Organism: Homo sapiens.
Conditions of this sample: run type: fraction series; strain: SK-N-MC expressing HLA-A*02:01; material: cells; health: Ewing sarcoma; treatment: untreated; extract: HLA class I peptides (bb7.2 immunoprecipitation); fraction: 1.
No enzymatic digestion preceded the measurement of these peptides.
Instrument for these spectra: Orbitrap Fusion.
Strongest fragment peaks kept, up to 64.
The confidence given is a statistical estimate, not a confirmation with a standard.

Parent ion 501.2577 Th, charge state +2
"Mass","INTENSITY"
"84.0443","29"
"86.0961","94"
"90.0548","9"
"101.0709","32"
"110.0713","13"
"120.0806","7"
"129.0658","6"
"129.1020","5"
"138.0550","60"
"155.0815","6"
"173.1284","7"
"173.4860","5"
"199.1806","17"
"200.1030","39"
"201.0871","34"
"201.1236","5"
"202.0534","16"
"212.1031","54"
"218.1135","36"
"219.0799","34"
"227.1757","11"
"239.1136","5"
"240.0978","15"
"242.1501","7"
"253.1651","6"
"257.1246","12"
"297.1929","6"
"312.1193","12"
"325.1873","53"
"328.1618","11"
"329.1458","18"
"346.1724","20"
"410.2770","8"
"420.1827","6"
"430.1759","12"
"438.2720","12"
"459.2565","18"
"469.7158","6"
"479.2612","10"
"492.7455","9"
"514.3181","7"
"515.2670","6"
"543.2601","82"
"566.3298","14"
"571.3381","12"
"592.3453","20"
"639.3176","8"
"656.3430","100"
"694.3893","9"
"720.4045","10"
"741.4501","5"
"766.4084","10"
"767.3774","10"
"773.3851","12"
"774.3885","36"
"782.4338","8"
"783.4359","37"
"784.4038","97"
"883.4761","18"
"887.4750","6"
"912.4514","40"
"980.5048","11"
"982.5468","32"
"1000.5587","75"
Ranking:
#1 AM(ox)PNLLQQA: 99%
Mods: oxidation on M2 | Monoisotopic mass: 1000.5012 Da | Error: -0.3 ppm | Explained intensity: 68% | Cleavages seen: 6 of 8 | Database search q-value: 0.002 | Species: Homo sapiens | Precursor neutral mass: 1000.501 Da
Peak annotations: 656.34 (b6), 784.40 (b7), 86.10 (immonium L/I), 543.26 (b5), 212.10 (internal-PN), 325.19 (internal-PNL), 200.10 (y2-H2O), 783.44 (y7), 218.11 (y2), 201.09 (y2-NH3), 219.08 (b2), 101.07 (immonium Q), 84.04 (immonium Q-NH3), 592.35 (b6-CH4SO), 346.17 (y3), 329.15 (y3-NH3), 459.26 (y4), 199.18 (internal-LL-CO), 566.33 (internal-PNLLQ), 257.12 (internal-QQ), 438.27 (internal-PNLL), 430.18 (b4), 328.16 (y3-H2O), 227.18 (internal-LL), 767.38 (b7-NH3), 766.41 (y7-NH3), 479.26 (b5-CH4SO), 720.40 (b7-CH4SO), 90.05 (y1), 492.75 (prec-NH3++), 694.39 (internal-PNLLQQ), 639.32 (b6-NH3), 242.15 (internal-LQ), 515.27 (a5), 155.08 (b2-CH4SO)